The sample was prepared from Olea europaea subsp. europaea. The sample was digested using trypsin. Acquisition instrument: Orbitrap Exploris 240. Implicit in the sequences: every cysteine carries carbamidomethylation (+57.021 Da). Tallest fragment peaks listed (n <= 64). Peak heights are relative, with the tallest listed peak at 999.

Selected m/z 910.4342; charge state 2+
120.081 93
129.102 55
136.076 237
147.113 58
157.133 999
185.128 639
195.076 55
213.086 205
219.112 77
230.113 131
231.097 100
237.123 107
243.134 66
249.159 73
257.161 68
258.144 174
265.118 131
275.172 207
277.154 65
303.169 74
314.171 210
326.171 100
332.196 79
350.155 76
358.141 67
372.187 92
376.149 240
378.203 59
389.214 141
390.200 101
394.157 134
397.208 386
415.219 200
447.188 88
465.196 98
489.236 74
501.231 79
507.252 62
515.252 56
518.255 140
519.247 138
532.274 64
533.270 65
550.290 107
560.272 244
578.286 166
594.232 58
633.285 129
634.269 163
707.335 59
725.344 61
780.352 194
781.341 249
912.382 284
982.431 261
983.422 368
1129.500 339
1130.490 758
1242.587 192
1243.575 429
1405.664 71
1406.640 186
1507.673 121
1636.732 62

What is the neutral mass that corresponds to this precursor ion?
Applying (m/z − 1.00728) × 2 yields 1818.854 Da.

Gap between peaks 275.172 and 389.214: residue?
The step is 114.042; asparagine (N) has residue mass 114.043 and matches it.

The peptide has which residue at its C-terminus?
Lysine, K.

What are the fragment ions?
147.113,y1
275.172,y2
389.214,y3
518.255,y4
633.285,y5
780.352,y6
982.431,y8
1129.500,y9
1242.587,y10
185.128,b2
314.171,b3
415.219,b4
578.286,b5
129.102,y1-H2O
257.161,y2-H2O
258.144,y2-NH3
372.187,y3-NH3
501.231,y4-NH3
397.208,b4-H2O
560.272,b5-H2O
157.133,a2
550.290,a5
213.086,int. ET-H2O
219.112,int. FA
231.097,int. ET
237.123,int. TY-CO
243.134,int. IE
249.159,int. YI-CO
265.118,int. TY
277.154,int. YI
332.196,int. IFA
350.155,int. FAM
378.203,int. TYI
120.081,imm(F)
136.076,imm(Y)

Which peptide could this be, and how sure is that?
* AIETYIFAMFDENQK - 99%

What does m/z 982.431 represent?
Ion y8 is the peak at m/z 982.431: the last 8 residues (AMFDENQK), charge 1+.

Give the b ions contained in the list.
b2, b3, b4 and b5.

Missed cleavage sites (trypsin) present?
None.